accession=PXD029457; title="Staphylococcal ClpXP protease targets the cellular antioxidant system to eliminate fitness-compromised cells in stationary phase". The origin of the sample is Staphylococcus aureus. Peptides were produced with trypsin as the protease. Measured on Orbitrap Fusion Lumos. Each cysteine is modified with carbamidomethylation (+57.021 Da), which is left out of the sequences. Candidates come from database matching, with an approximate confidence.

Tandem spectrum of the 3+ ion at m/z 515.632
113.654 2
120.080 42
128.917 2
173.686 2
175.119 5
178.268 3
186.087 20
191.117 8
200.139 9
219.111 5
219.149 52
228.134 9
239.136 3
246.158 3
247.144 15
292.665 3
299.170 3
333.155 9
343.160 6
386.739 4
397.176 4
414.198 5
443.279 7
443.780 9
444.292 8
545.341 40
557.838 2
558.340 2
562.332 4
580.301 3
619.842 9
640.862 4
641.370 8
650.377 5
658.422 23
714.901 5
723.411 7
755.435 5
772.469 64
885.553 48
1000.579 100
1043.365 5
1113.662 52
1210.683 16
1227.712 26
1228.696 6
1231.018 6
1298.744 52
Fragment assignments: y1 +R at 175.119 | y2 +A at 246.158 | y3 +K[+70.0419] at 444.292 | y4 +T at 545.341 | y5 +I at 658.422 | y6 +N at 772.469 | y6++ at 386.739 | y7 +L at 885.553 | y7++ at 443.279 | y8 +D at 1000.579 | y9 +L at 1113.662 | y10 +N at 1227.712 | y11 +A at 1298.744 | y12++ +F at 723.411 | b2 +VF at 247.144 | b11++ at 650.377 | y6-NH3 at 755.435 | y10-NH3 at 1210.683 | y12-NH3++ at 714.901 | b11-H2O++ at 641.370 | a2 at 219.149 | internal AN at 186.087 | internal FA-CO at 191.117 | internal NL-CO at 200.139 | internal FA at 219.111 | internal NL at 228.134 | internal ANL at 299.170 | internal FAN at 333.155 | internal NLD at 343.160 | internal ANLD at 414.198 | immonium F at 120.080
Sequences that fit:
- VFANLDLNITK[+70.0419]AR (weak)